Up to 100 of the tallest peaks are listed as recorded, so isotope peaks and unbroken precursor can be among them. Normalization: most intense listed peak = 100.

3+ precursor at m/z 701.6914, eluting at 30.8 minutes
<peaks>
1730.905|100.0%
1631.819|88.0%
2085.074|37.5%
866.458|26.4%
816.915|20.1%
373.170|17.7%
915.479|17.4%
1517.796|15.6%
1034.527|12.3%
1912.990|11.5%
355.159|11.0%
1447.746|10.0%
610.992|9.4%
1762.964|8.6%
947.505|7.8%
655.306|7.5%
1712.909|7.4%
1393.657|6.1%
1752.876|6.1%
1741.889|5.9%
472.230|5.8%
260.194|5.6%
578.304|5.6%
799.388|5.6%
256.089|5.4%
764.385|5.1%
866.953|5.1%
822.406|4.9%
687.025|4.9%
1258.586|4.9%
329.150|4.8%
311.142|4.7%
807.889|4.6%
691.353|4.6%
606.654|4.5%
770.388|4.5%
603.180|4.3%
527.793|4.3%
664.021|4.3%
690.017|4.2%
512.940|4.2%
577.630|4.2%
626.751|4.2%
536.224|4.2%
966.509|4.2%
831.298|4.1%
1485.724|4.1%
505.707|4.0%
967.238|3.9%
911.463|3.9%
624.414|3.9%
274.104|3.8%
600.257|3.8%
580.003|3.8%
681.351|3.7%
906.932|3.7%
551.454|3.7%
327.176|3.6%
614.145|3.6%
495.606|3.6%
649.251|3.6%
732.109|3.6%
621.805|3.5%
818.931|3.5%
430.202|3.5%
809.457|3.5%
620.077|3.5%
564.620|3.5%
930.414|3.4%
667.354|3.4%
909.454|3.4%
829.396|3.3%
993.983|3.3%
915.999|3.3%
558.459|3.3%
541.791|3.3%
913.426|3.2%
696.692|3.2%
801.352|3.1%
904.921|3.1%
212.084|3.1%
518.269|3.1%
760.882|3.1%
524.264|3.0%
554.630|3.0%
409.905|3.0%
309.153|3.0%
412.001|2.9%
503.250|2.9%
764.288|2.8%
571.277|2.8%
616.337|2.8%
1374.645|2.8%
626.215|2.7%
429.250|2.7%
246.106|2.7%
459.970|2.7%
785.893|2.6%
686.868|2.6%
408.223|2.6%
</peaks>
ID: DGTVVNANQGISTIDKDDLK
Posterior probability: 0.90
PTMs: none
Molecular formula: C87H147N25O35
Precursor error: +1.5 ppm
Matched intensity: 44%
Bond coverage: 8 of 19
Organism: Flavobacterium johnsoniae
Neutral mass: 2102.052 Da
Ion assignments:
1730.905 y(16)
1631.819 y(15)
373.170 b(4)
915.479 y(17)++
1517.796 y(14)
1034.527 y(9)
1912.990 y(18)-H2O
355.159 b(4)-H2O
947.505 y(8)
1712.909 y(16)-H2O
260.194 y(2)
256.089 b(3)-H2O
807.889 y(15)-NH3++
1485.724 b(15)
274.104 b(3)
913.426 b(18)-H2O++
246.106 a(3)

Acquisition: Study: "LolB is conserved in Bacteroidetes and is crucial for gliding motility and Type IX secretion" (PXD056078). The sample was prepared from Flavobacterium johnsoniae. Protease: trypsin. Instrument = timsTOF Pro.